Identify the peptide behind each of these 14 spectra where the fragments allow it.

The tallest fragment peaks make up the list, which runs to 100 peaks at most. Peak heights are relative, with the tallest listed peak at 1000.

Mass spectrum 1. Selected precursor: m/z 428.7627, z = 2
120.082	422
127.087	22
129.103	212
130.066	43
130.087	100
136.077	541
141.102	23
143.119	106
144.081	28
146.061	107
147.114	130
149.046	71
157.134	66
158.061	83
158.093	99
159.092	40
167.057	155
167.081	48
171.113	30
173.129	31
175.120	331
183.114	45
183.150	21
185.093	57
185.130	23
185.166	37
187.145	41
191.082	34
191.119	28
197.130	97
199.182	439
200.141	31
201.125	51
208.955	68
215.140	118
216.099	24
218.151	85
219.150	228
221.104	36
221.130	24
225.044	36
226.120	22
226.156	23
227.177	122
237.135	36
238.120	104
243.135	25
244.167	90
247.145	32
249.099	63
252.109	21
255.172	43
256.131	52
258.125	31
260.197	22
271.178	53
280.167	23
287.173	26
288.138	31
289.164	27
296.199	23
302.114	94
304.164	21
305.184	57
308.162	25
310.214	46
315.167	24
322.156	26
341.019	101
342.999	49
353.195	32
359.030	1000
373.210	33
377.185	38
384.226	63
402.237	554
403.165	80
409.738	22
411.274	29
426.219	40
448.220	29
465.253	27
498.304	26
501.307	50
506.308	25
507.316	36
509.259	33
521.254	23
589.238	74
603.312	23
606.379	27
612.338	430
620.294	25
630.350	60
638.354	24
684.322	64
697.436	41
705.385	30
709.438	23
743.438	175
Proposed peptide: LLT(fo)VPSAK [fairly confident, 90%]
Share of listed intensity explained: 32%
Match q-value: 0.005
Annotated peaks:
y1-18 129.103
y1-17 130.087
y1 147.114
a2 199.182
y2-18 200.141
y2-17 201.125
y2 218.151
b2 227.177
internal PSA-18 238.120
internal PSA 256.131
y3-18 287.173
y3 305.184
y4-18 384.226
y4 402.237
y5 501.307
y6-18 612.338
y6 630.350
y7 743.438

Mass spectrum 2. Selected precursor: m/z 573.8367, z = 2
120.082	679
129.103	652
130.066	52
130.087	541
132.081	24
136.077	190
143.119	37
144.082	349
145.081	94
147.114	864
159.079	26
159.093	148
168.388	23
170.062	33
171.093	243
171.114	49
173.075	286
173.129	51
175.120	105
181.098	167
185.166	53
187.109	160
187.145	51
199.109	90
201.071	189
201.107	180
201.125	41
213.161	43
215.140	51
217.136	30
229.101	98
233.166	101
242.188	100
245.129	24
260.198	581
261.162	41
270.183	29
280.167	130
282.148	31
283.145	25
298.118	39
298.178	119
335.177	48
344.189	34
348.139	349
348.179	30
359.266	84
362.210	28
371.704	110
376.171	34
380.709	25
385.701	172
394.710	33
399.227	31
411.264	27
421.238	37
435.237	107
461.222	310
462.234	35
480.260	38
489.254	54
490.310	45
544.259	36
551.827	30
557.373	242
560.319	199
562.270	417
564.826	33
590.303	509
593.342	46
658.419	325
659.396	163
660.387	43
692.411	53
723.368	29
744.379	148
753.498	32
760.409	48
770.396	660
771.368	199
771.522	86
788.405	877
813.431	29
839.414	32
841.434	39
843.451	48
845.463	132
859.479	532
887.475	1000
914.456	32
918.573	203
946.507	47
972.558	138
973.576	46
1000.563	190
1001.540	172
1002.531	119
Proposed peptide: not identified

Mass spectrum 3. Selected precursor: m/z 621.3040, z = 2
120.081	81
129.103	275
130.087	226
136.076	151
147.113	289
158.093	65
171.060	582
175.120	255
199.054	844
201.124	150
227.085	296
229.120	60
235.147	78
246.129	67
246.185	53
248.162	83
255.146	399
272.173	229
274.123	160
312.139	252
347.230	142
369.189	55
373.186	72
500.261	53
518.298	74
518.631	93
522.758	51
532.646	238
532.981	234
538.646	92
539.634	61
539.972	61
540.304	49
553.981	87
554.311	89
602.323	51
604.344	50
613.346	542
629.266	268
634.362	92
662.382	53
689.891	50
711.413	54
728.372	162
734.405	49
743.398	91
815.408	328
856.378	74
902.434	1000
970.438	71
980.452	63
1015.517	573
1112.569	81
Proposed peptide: no confident match

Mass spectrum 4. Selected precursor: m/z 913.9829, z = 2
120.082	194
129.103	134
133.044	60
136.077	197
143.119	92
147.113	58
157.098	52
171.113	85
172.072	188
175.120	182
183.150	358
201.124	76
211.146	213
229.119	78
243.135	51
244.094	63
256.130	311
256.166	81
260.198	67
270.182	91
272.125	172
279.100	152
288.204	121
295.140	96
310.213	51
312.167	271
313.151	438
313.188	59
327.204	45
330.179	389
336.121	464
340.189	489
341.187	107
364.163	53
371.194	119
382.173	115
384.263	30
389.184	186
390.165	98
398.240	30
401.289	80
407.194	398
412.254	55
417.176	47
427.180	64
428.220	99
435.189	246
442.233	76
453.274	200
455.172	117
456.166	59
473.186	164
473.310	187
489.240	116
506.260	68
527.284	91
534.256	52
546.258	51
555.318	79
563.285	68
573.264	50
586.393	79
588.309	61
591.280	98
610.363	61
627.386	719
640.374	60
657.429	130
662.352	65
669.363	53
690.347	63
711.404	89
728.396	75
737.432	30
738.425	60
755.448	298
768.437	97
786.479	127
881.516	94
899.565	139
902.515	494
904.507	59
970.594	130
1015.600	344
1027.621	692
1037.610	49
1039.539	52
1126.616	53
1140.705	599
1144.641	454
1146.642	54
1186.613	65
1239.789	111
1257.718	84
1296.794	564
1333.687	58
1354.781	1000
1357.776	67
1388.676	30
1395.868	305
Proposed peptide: (fo)-LNGC(cam)PIELFQPEILR [fairly confident, 85%]
Share of listed intensity explained: 37%
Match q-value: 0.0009
Annotated peaks:
imm F 120.082
imm C(cam) 133.044
y1 175.120
b2 256.130
y2 288.204
b3-18 295.140
b3 313.151
internal PIE 340.189
y3-17 384.263
y3 401.289
internal PIEL 453.274
b4-18 455.172
b4 473.186
y5-17 610.363
y5 627.386
y6-18 737.432
y6-17 738.425
y6 755.448
y7 902.515
y8 1015.600
y9 1144.641
y10 1257.718
y11 1354.781

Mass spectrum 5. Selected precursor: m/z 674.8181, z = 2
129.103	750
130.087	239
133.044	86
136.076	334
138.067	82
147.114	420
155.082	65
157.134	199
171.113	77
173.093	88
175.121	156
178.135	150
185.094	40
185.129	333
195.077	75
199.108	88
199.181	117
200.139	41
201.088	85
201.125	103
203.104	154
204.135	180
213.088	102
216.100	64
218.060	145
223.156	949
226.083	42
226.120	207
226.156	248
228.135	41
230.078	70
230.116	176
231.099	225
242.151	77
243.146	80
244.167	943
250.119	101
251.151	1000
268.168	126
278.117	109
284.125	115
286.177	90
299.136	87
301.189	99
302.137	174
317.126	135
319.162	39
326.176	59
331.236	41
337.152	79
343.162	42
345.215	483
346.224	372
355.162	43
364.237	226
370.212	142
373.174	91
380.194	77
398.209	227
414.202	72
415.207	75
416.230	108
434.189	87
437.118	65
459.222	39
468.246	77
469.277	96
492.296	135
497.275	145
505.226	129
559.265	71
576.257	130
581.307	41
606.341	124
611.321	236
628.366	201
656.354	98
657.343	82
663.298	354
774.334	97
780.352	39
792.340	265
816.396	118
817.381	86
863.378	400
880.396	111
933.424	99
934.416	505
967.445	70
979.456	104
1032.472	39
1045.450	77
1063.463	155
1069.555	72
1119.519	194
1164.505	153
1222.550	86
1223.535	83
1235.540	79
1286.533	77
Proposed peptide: LATEAAESAAS(fo)DGK [fairly confident, 90%]
Share of listed intensity explained: 32%
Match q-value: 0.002
Annotated peaks:
y1-18 129.103
y1-17 130.087
y1 147.114
a2 157.134
b2 185.129
y2 204.135
internal SAA 230.116
b3-18 268.168
b3 286.177
y3-17 302.137
y3 319.162
internal ATEA 373.174
y4 434.189
b5-18 468.246
y5 505.226
y7 663.298
y8-18 774.334
y8 792.340
y9 863.378
y10 934.416
y11-18 1045.450
y11 1063.463
y12 1164.505
y13 1235.540

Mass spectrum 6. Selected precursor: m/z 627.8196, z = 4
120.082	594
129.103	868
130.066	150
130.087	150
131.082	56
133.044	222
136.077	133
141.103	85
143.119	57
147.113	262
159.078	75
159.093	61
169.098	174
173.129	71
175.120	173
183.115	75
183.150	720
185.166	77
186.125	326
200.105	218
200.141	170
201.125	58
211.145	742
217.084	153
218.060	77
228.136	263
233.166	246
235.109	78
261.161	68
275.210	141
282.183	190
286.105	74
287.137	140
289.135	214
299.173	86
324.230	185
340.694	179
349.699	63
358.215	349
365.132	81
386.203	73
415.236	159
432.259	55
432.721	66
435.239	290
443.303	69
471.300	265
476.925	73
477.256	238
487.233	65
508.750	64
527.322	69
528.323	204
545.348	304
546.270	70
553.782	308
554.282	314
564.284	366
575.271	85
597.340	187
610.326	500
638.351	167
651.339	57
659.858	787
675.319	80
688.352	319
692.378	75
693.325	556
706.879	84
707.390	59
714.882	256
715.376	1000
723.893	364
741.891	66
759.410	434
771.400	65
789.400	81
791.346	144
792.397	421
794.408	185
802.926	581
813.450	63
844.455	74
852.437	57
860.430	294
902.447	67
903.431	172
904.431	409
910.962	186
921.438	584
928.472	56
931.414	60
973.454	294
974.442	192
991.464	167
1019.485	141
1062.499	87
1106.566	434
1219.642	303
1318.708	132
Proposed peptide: LPLFGC(cam)TDSAQVLK(cam)EVEEC(cam)KK [leaning, 75%]; PLLFGC(cam)TDSAQVLK(cam)EVEEC(cam)KK [doubtful, 10%]
The peaks leave doubt about the order of one residue pair.
Annotated peaks for the leading candidate:
imm F 120.082
y1-18 129.103
y1-17 130.087
internal SA-28 131.082
imm C(cam) 133.044
y1 147.113
internal SA 159.078
a2 183.150
internal AQ 200.105
internal QV-28 200.141
b2 211.145
internal TD 217.084
internal GC(cam) 218.060
internal QV 228.136
internal LF-28 233.166
internal LF 261.161
y2 275.210
internal SAQ 287.137
internal C(cam)K 289.135
internal AQV 299.173
b3 324.230
internal PLF 358.215
internal FGC(cam) 365.132
internal SAQV 386.203
internal PLFG 415.236
y3 435.239
a4 443.303
b4 471.300
internal VLK(cam)E 527.322
b5 528.323
y4-18 546.270
y8^2 553.782
y8^2 isotope 554.282
y4 564.284
internal PLFGC(cam) 575.271
y9^2 610.326
y10-17^2 651.339
y10^2 659.858
y5-18 675.319
b6 688.352
y5 693.325
y11-18^2 714.882
y11-17^2 715.376
y11^2 723.893
y12^2 759.410
b7-18 771.400
b7 789.400
y6 792.397
b14^2 794.408
y13^2 802.926
y14^2 860.430
y15-17^2 902.447
y7-18 903.431
b8 904.431
y15^2 910.962
y7 921.438
b9-18 973.454
b9 991.464
y17^2 1019.485
b10 1062.499
y8 1106.566
y9 1219.642
y10 1318.708

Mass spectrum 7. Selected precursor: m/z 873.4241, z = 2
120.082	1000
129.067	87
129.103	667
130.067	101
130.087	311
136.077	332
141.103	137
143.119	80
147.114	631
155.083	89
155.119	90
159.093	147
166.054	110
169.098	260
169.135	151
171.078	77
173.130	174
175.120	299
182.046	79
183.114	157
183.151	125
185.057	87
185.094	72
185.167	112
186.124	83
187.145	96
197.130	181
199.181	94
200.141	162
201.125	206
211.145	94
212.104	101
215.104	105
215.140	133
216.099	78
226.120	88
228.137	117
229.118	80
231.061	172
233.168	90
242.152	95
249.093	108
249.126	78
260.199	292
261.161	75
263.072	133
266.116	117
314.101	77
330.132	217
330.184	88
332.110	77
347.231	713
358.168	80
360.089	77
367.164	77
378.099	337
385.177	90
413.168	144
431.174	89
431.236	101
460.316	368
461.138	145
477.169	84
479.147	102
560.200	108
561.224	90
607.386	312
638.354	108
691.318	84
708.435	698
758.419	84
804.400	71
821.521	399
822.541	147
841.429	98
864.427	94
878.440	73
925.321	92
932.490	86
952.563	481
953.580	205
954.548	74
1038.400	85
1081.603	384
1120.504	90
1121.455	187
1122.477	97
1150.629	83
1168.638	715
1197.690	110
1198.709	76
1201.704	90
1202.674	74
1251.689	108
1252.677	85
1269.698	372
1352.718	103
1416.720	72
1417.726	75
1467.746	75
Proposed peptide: VN(deam)DM(ox)TSEMITFLSIK [confident, 98%]
Share of listed intensity explained: 60%
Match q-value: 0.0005
Annotated peaks:
imm F 120.082
y1-18 129.103
y1-17 130.087
y1 147.114
internal LS-28 173.130
internal LS-18 183.114
internal IT-28 187.145
internal IT-18 197.130
internal LS 201.125
b2 215.104
internal IT 215.140
internal N(deam)D 231.061
internal FL-28 233.168
internal M(ox)T 249.093
internal TF 249.126
y2 260.199
internal FL 261.161
internal DM(ox) 263.072
b3 330.132
y3 347.231
internal N(deam)DM(ox) 378.099
b4-64 413.168
y4 460.316
b4 477.169
internal N(deam)DM(ox)T 479.147
y5 607.386
y6 708.435
y7 821.521
precursor-64^2 841.429
precursor-18^2 864.427
y8 952.563
y9 1081.603
b10-18 1121.455
y10-18 1150.629
y10 1168.638
y12-64 1352.718
y12 1416.720
y12 isotope 1417.726
y13-64 1467.746

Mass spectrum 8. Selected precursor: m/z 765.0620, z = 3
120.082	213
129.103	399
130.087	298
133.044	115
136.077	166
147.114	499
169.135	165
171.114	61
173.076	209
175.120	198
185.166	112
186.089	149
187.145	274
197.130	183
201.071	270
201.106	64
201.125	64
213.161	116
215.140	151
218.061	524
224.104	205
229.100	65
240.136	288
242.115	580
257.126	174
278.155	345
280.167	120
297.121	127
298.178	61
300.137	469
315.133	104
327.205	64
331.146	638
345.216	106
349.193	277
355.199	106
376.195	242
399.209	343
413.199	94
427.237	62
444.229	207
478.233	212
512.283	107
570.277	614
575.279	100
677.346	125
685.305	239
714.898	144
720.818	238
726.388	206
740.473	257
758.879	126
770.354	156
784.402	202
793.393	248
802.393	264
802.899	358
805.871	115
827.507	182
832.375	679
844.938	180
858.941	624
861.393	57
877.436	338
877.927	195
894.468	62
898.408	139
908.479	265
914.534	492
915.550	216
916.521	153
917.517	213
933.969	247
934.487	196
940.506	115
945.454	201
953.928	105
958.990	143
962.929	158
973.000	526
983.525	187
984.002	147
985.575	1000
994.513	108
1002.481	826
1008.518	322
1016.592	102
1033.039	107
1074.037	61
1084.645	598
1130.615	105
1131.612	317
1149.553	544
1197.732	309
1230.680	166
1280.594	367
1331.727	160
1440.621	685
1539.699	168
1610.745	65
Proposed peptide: not identified

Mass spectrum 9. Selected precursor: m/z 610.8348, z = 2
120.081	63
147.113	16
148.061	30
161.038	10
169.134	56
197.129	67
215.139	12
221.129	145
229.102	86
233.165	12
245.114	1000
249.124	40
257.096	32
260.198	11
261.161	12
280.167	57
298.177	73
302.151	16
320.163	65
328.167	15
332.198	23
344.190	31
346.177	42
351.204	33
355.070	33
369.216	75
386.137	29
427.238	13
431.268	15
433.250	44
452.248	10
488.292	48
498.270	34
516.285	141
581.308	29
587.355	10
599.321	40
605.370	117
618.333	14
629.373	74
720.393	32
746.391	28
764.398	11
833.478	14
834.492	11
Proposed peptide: TFPVTAFIVPE [confident, 98%]
Share of listed intensity explained: 74%
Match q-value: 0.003
Peptide ends: one end was not made by the enzyme
Annotated peaks:
imm F 120.081
y1 148.061
internal PV-28 169.134
internal PV 197.129
a2 221.129
internal FI-28 233.165
y2 245.114
b2 249.124
internal FI 261.161
internal PVT-18 280.167
internal PVT 298.177
internal TAF-18 302.151
internal TAF 320.163
b3-18 328.167
internal AFI 332.198
b3 346.177
internal PVTA 369.216
b4-18 427.238
internal AFIV 431.268
internal PVTAF 516.285
b6-18 599.321
b7-18 746.391
b7 764.398

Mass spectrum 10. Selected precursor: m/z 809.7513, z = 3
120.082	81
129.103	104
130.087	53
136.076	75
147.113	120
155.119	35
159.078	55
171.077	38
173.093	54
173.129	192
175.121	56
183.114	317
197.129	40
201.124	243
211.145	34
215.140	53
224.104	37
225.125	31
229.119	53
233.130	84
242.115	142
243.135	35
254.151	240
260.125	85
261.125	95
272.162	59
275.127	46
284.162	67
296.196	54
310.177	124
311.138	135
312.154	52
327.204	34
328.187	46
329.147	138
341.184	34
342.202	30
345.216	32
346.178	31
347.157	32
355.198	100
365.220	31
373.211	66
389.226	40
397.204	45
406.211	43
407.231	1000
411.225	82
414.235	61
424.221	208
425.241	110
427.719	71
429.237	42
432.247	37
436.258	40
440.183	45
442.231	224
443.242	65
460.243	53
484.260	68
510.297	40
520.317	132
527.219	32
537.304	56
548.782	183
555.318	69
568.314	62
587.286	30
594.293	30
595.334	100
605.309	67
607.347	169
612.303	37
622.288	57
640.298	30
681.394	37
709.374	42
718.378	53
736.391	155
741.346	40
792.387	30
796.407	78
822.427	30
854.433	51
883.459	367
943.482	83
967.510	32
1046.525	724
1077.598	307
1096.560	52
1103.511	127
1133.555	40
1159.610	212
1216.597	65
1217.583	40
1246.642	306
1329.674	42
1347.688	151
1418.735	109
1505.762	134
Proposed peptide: HHHESLLLEILC(cam)FSNPSVHR as its M+2 isotope [fairly confident, 90%]
Share of listed intensity explained: 12%
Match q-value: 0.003
Annotated peaks:
imm F 120.082
y1 175.121
b2 275.127
b7^2 427.719
b8^2 484.260
b9^2 548.782
y5 595.334
y6 709.374
b6 741.346
y7 796.407
b7 854.433
y8 943.482
b8 967.510
b9 1096.560
y9 1103.511
y10 1216.597
y11 1329.674

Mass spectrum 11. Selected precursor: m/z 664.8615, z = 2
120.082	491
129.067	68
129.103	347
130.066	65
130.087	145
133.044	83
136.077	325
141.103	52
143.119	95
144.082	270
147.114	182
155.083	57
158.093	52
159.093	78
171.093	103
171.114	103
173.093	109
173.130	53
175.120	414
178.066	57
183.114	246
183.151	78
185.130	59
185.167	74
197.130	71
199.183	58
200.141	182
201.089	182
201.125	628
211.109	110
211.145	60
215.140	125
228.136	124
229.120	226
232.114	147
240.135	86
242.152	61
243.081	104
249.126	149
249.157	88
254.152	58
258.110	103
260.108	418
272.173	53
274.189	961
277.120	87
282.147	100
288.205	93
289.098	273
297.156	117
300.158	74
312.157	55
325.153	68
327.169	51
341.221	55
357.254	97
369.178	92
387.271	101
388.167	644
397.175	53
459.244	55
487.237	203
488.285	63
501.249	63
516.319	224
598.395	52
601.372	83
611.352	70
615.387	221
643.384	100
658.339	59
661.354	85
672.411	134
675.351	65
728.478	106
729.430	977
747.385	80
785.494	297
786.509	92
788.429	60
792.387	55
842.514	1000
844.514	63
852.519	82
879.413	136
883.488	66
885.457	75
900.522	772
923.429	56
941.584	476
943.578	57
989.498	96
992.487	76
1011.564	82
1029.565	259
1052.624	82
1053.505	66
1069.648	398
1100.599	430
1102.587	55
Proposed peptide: EVAEN(deam)GLVEVLR [confident, 99%]
Share of listed intensity explained: 25%
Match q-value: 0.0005
Annotated peaks:
y1-17 158.093
y1 175.120
a2 201.125
b2-18 211.109
b2 229.120
b3-18 282.147
y2 288.205
b3 300.158
y3 387.271
y4 516.319
y5 615.387
y6 728.478
y7 785.494
y8-17 883.488
y8 900.522
y9-18 1011.564
y9 1029.565
y10 1100.599

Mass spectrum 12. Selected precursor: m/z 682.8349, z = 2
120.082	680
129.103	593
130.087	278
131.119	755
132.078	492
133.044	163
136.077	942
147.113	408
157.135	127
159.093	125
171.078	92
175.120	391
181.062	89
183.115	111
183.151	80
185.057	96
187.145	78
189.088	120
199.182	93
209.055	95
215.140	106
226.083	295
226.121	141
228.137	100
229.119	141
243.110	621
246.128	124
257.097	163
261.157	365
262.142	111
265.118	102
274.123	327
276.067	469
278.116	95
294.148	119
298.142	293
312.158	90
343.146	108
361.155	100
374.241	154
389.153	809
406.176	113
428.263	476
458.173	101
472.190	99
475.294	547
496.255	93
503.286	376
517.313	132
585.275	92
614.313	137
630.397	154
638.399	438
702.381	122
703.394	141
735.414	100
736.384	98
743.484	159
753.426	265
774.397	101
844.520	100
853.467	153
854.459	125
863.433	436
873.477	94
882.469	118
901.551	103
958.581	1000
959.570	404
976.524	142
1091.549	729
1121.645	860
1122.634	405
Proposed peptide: LC(cam)DLC(cam)S(fo)ITLNK [tentative, 50%]; LC(cam)DLC(cam)SIT(fo)LNK [doubtful, 35%]
The fragments leave the site open.
Annotated peaks for the leading candidate:
y1-18 129.103
y1-17 130.087
imm C(cam) 133.044
y1 147.113
a2 246.128
y2 261.157
b2 274.123
a3 361.155
y3 374.241
b3 389.153
y4 475.294
y6 703.394
y7 863.433
y8 976.524
y9 1091.549

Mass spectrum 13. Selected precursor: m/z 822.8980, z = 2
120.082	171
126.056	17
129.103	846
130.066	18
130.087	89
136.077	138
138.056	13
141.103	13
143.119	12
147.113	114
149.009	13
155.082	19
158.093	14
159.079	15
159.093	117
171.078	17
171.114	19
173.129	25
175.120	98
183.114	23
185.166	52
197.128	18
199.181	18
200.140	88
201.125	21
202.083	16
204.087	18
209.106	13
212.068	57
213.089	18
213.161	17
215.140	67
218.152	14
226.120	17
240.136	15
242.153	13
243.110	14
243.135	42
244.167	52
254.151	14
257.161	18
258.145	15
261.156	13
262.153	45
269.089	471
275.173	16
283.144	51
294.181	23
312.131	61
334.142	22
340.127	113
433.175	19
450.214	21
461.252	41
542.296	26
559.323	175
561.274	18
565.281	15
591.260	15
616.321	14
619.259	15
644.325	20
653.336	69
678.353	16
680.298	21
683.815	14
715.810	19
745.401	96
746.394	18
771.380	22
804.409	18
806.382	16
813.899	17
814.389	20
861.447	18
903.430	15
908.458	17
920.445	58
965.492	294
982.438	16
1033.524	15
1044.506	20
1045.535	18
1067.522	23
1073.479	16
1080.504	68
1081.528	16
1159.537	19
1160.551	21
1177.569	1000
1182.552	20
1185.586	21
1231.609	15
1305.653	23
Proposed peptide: N(-nh3)NGAKPDGYWPSISR [doubtful, 35%]; NN(-nh3)GAKPDGYWPSISR [doubtful, 35%]
The fragments leave the site open.
Annotated peaks for the leading candidate:
imm Y 136.077
y1-17 158.093
imm W 159.093
internal SI-28 173.129
y1 175.120
internal SI-18 183.114
internal AK 200.140
internal SI 201.125
b2 212.068
internal PD 213.089
internal NGA 243.110
internal GAK 257.161
y2 262.153
b3 269.089
a4 312.131
b4 340.127
internal PDGY 433.175
b5-18 450.214
y5-17 542.296
y5 559.323
b6 565.281
y11-18^2 644.325
y11^2 653.336
b7 680.298
b13-17^2 683.815
y6 745.401
precursor-18^2 813.899
precursor-17^2 814.389
y7 908.458
y8 965.492
y9 1080.504
y10-17 1160.551
y10 1177.569
y11 1305.653

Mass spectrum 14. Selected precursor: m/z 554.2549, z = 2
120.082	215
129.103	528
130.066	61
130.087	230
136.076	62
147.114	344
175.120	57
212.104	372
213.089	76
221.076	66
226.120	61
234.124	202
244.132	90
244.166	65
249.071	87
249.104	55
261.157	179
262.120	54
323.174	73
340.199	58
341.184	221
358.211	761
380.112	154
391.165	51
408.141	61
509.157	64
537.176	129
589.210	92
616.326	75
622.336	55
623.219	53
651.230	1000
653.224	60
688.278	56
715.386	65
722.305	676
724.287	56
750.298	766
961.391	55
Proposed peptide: MFM(ox)E(-h2o)NVPNK [tentative, 45%]; M(ox)FME(-h2o)NVPNK [doubtful, 35%]
The fragments leave the site open.
Annotated peaks for the leading candidate:
imm F 120.082
y1-18 129.103
y1-17 130.087
y1 147.114
internal PN 212.104
y2-17 244.132
y2 261.157
y3-18 340.199
y3-17 341.184
y3 358.211
b3-18 408.141
b5 651.230
a6 722.305
b6 750.298
b8 961.391

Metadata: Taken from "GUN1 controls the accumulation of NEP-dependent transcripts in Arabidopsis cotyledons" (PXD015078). The sample was taken from Arabidopsis thaliana. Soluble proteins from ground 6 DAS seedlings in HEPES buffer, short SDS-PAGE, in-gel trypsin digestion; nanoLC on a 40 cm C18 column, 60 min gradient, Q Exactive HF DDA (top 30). Protein digestion was performed with trypsin.